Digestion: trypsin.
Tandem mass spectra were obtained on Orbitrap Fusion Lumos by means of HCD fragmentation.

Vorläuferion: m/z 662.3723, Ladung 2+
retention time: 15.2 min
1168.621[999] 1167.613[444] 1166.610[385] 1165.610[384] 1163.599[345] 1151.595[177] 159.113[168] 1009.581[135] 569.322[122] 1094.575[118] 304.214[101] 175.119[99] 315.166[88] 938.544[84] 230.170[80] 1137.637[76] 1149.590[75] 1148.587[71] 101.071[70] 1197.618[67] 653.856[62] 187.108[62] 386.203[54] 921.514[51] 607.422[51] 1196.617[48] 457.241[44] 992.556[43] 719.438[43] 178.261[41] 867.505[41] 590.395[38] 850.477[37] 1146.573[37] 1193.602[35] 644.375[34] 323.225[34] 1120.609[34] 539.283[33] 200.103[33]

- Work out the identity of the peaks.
  175.119 (y1 +R), 607.422 (y2 +K(+304.21)), 867.505 (y4 +ME), 938.544 (y5 +A), 1009.581 (y6 +A), 1137.637 (y7 +Q), 569.322 (y7++), 187.108 (b2 +SV), 315.166 (b3 +Q), 386.203 (b4 +A), 457.241 (b5 +A), 590.395 (y2-NH3), 719.438 (y3-NH3), 850.477 (y4-NH3), 921.514 (y5-NH3), 992.556 (y6-NH3), 1120.609 (y7-NH3), 159.113 (a2), 653.856 (precursor-NH3++), 101.071 (immonium Q)

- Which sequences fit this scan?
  {"SVQAAMEK(+304.21)R": "high, 99%"}

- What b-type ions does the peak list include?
  b2, b3, b4 and b5.